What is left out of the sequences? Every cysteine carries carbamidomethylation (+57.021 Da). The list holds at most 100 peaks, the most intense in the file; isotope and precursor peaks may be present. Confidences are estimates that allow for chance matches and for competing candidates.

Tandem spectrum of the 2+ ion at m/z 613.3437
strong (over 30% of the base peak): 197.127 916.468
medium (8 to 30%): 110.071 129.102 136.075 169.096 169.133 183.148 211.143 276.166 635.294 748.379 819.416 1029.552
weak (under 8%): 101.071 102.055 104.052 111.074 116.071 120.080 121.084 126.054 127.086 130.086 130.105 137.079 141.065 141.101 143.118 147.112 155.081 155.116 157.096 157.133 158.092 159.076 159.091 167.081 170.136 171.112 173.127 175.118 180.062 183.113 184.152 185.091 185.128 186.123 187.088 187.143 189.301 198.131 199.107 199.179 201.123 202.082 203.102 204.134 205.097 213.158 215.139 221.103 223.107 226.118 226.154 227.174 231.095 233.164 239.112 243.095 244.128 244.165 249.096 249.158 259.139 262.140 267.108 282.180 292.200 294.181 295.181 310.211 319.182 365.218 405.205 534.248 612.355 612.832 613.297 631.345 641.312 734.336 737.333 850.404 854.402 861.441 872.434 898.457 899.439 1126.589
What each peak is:
mz,ion
102.055,E immonium
141.101,int(PA-CO)
157.133,int(AL-CO)
158.092,y1-NH3
169.096,int(PA)
169.133,a2
170.136,a2 isotope
175.118,y1
183.148,int(PL-CO)
184.152,int(PL-CO) isotope
185.128,int(AL)
187.143,int(LT-CO)
197.127,b2
198.131,b2 isotope
203.102,int(TE-CO)
211.143,int(PL)
215.139,int(LT)
231.095,int(TE)
259.139,y2-NH3
276.166,y2
282.180,int(LPA)
292.200,b3-H2O
310.211,b3
405.205,y3
534.248,y4
635.294,y5
641.312,int(PALTEE)
748.379,y6
819.416,y7
898.457,y8-H2O
899.439,y8-NH3
916.468,y8
1029.552,y9
Call: VPLPALTEETR
Estimated probability: 99%
PTMs: none
Chemical formula: C54H92N14O18
Stretches of unproven order: V1-P2

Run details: The peptides come from proteins digested with trypsin. The mass spectrometer used for acquisition was Q Exactive. Fragments with a clear isotope pattern were recalculated as singly charged ions.